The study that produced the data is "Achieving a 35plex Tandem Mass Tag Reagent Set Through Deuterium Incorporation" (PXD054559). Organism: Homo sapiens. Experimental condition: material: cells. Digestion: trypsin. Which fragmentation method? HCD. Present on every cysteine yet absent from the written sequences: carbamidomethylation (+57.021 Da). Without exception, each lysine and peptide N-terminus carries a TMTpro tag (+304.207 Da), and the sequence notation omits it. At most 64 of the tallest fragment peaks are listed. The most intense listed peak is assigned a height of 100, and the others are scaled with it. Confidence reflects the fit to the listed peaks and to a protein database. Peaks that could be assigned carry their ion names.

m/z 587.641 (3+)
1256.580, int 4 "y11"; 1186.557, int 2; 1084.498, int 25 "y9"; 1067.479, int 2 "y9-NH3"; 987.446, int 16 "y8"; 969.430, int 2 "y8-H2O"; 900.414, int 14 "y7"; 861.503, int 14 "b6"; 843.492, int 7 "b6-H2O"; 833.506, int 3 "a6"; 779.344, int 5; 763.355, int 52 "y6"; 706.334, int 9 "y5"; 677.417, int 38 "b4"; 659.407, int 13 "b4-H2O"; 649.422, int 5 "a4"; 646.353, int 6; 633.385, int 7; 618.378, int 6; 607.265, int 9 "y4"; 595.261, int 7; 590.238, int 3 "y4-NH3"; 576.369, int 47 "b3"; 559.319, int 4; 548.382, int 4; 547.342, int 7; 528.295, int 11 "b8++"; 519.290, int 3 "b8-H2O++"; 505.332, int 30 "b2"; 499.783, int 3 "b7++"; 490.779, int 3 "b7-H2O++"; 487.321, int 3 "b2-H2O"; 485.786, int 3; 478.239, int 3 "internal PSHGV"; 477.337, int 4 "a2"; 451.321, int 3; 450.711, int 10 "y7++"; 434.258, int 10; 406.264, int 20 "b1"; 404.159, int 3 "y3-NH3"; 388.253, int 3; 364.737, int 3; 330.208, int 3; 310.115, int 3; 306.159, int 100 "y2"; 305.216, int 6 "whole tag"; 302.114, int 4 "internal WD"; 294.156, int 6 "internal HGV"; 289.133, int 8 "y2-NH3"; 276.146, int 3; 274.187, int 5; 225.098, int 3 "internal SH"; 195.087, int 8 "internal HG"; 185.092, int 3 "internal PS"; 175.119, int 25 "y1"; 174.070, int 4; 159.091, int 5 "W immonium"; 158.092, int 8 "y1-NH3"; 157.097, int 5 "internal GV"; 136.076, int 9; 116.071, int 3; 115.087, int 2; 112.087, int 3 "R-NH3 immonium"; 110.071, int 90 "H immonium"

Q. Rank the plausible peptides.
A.
1. TVATPSHGVWDMR, probability 99%

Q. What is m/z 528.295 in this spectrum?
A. m/z 528.295 is labelled b8++, which refers to the first 8 residues (TVATPSHG), charge 2+.